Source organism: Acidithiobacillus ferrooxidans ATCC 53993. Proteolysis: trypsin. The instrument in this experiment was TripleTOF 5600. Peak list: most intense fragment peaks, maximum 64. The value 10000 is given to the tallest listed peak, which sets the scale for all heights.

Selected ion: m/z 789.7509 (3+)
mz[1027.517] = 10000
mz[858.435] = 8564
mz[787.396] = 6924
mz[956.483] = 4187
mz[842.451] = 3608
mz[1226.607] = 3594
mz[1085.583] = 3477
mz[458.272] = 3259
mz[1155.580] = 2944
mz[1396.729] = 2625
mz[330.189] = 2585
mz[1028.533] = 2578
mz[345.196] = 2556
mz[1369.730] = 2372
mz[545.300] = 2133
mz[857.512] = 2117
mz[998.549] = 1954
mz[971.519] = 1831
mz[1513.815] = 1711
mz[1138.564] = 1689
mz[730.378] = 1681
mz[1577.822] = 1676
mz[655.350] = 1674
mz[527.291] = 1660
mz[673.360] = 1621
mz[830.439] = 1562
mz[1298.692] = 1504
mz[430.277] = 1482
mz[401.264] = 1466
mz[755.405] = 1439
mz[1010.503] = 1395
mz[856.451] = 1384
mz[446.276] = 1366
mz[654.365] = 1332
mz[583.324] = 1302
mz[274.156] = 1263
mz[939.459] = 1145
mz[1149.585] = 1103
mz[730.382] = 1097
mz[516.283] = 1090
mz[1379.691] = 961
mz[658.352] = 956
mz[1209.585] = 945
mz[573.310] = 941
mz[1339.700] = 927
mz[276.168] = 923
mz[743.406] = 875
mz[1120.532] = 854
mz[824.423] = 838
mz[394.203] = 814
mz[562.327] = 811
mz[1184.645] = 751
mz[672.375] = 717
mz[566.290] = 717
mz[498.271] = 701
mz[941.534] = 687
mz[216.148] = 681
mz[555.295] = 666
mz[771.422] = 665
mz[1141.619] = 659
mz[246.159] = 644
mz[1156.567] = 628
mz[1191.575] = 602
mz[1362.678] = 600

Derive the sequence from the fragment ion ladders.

The precursor sits at m/z 789.7509 with charge 3+, so the neutral mass is 2366.231 Da.

We read the y series from the C-terminus, starting from water plus a proton (19.018):
y ion 446.276: +427.258 = a stretch of undetermined residues
y ion 583.324: +137.048 = H
y ion 654.365: +71.041 = A
y ion 755.405: +101.040 = T
y ion 842.451: +87.046 = S
y ion 956.483: +114.032 = N
y ion 1027.517: +71.034 = A
y ion 1155.580: +128.063 = Q
y ion 1226.607: +71.027 = A
y ion 1339.700: +113.093 = L/I
y ion 1396.729: +57.029 = G
Final y -> MH+: 970.51 = a stretch of undetermined residues

With a proton (1.007) as the starting point, the b ladder from the N-terminus reads:
b1 274.156: +273.149 = E with the terminal +144.10
b3 458.272: +184.116 = tentatively A + L/I, order unknown
b4 545.300: +87.028 = S
b5 673.360: +128.060 = Q
b6 730.382: +57.022 = G
b7 787.396: +57.014 = G
b8 858.435: +71.039 = A
b9 971.519: +113.084 = L/I
b10 1028.533: +57.014 = G
b11 1141.619: +113.086 = L/I

What the steps support is [iTRAQ4plex]-E{184.116}SQGGALGLAQANSTAH{427.258}; they leave the rest open. Read L as L or I.

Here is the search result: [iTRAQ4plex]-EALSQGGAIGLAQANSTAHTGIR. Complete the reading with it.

The gap of 184.116 is AL, calculated 184.121.
The gap of 427.258 is TGIR, calculated 427.254.
Peptide mass: 2366.242 Da (calculated).

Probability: 0.99
Peak identities:
446.276  y4
583.324  y5
654.365  y6
755.405  y7
842.451  y8
956.483  y9
1027.517  y10
1155.580  y11
1226.607  y12
1339.700  y13
1396.729  y14
274.156  b1
458.272  b3
545.300  b4
673.360  b5
730.382  b6
787.396  b7
858.435  b8
971.519  b9
1028.533  b10
1141.619  b11
566.290  y5-NH3
824.423  y8-H2O
939.459  y9-NH3
1010.503  y10-NH3
1138.564  y11-NH3
1209.585  y12-NH3
1379.691  y14-NH3
527.291  b4-H2O
655.350  b5-H2O
246.159  a1
430.277  a3
830.439  a8